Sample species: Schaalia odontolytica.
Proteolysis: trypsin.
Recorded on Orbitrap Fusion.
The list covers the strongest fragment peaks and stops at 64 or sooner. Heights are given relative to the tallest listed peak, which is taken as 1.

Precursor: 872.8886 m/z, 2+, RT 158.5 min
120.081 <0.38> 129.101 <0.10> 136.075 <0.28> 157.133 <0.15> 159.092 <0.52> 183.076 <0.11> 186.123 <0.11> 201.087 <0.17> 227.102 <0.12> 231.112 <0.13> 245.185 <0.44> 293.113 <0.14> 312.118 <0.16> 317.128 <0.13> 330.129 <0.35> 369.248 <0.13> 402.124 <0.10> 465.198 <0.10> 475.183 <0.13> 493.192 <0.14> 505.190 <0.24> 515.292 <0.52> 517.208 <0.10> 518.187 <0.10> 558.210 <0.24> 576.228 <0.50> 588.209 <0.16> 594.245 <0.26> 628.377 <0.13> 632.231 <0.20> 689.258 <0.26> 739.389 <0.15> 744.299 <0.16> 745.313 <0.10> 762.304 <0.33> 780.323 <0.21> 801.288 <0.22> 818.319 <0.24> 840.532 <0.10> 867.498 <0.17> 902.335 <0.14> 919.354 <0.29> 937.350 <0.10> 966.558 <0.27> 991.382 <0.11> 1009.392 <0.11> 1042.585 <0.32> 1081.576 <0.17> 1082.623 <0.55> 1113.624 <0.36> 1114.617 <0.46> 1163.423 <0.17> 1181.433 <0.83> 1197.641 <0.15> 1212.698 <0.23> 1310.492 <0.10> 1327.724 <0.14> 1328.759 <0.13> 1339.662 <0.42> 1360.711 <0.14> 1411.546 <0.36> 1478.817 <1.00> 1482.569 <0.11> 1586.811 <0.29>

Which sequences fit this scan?
1. EAEYTWNDGDFTAIL (99%)

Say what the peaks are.
- 1181.433: b10
- 159.092: Imm-W
- 576.228: b5-H2O
- 245.185: y2
- 120.081: Imm-F
- 1411.546: b12-H2O
- 330.129: b3
- 762.304: b6-H2O
- 136.075: Imm-Y
- 594.245: b5
- 780.323: b6
- 201.087: b2
- 1163.423: b10-H2O
- 312.118: b3-H2O
- 493.192: b4
- 475.183: b4-H2O
- 991.382: b8-H2O
- 1482.569: b13-H2O
- 183.076: b2-H2O
- 1009.392: b8
- 465.198: a4
- 402.124: internal NDGD
- 1310.492: b11-H2O